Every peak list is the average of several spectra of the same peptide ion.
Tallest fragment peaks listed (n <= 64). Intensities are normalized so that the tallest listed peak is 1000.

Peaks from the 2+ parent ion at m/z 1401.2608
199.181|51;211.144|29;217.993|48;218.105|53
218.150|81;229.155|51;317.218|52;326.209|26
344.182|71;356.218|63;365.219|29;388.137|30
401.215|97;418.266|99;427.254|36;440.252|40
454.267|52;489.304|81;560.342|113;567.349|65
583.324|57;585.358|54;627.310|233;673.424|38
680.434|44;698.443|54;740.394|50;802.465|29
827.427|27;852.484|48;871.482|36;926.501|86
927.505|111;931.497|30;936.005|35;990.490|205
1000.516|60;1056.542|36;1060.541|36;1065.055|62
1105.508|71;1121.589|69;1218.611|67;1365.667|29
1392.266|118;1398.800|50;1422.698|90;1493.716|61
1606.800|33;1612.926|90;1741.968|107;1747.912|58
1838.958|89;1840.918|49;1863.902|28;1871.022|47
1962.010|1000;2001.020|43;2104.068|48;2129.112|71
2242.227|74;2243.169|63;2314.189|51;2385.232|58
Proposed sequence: SLAISLILQDTSRTLEEEEIAATVAK [0.99]
Molecular formula: C121H209N31O44 | Monoisotopic mass: 2800.5070 Da | Share of listed intensity explained: 40% | Cleavages seen: 14 of 25 | Source protein: Phenylalanine--tRNA ligase beta subunit (pheT, P07395) | Residues: 755-780 | Organism: Escherichia coli | Stretches of unproven order: S1-L6, L8-D10, T11-R13, T14-L15, A25-K26
Labelled peaks: y2 at 218.150, y3 at 317.218, internal TLE at 344.182, internal EEE at 388.137, y4 at 418.266, b5-H2O at 454.267, y5 at 489.304, y6 at 560.342, b6-H2O at 567.349, b6 at 585.358, y7 at 673.424, b7-H2O at 680.434, b7 at 698.443, y8 at 802.465, b16++ at 871.482, b17-NH3++ at 927.505, y9 at 931.497, b17++ at 936.005, b18++ at 1000.516, b19-NH3++ at 1056.542, y10 at 1060.541, b19++ at 1065.055, b20++ at 1121.589, prec-H2O++ at 1392.266, b13 at 1398.800, b15 at 1612.926, b16 at 1741.968, y16 at 1747.912, b17 at 1871.022, y19 at 2104.068, b19 at 2129.112, b20 at 2242.227

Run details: The sample originates from Escherichia coli. Fragmented using HCD.